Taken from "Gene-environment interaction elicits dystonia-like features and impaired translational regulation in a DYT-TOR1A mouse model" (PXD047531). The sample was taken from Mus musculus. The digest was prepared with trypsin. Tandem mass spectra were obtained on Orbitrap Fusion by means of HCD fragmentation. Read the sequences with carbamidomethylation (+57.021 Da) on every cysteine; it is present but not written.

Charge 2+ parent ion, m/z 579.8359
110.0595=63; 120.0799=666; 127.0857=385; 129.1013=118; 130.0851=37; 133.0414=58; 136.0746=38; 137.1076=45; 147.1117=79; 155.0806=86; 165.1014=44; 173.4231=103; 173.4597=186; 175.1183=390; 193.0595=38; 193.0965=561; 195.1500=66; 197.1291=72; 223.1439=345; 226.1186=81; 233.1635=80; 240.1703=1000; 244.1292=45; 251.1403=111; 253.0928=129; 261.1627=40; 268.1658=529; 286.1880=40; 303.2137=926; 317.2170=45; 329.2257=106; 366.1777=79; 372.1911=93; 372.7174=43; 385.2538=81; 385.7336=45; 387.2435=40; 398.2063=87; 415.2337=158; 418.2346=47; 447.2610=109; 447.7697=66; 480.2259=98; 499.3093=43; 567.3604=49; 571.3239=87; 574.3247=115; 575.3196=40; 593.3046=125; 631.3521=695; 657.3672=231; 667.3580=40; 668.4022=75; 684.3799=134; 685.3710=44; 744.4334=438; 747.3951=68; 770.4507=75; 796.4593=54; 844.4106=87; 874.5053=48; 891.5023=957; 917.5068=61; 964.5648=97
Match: [Delta:H(2)C(2)]-QIFLGGVDKR (confidence 85%)
Mods: an acetaldehyde adduct on the N-terminus; Calculated monoisotopic mass: 1157.6557 Da; Mass error: +1.3 ppm; Backbone bonds with an ion: 8 of 9; From protein: ADP/ATP translocase 2 (Slc25a5, P51881); Species: Mus musculus; Precursor neutral mass: 1157.657 Da
Ion assignments:
- imm F, 120.0799
- a1, 127.0857
- b1, 155.0806
- y1, 175.1183
- a2, 240.1703
- int DK, 244.1292
- b2-NH3, 251.1403
- b2, 268.1658
- y2-NH3, 286.1880
- y2, 303.2137
- y7(2+), 372.7174
- a3, 387.2435
- b3-NH3, 398.2063
- b3, 415.2337
- y3, 418.2346
- precursor-NH3(2+), 571.3239
- y5, 574.3247
- y6, 631.3521
- y7, 744.4334
- y8, 891.5023